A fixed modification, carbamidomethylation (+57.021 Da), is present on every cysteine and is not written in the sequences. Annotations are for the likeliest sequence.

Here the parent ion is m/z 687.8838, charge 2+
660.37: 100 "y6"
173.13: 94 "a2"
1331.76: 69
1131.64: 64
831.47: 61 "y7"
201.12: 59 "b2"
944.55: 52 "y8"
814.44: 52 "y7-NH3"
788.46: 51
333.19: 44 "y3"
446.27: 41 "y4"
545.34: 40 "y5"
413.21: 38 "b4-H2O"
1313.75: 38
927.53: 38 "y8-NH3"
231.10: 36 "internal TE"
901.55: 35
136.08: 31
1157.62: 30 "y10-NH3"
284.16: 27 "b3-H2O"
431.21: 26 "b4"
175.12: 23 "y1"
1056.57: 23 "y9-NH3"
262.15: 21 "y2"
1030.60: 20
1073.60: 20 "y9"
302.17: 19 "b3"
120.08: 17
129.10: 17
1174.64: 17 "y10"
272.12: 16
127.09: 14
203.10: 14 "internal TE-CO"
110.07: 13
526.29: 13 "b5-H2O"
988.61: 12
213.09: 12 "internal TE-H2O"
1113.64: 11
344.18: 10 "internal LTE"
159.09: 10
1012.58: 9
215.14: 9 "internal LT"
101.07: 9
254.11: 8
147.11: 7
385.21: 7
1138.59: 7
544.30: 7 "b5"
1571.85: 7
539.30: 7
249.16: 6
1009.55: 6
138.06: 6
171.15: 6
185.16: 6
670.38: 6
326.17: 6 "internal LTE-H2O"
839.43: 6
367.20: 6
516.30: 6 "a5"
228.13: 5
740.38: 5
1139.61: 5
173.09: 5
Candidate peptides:
* SLTEIK[+43.0058]DVLASR (90%)
Calculated monoisotopic mass: 1373.7514 Da; Precursor error: +1.2 ppm; Bonds covered: 10 of 11; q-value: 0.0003; Measured neutral mass: 1373.753 Da; Order not fixed by the main ion series: S1-L2

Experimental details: The sample was sourced from Enterobacter cloacae. The proteins had been digested by trypsin. MS instrument: Q Exactive Plus. The peak lists were processed by MaxQuant, which moves fragments of known charge to their 1+ m/z.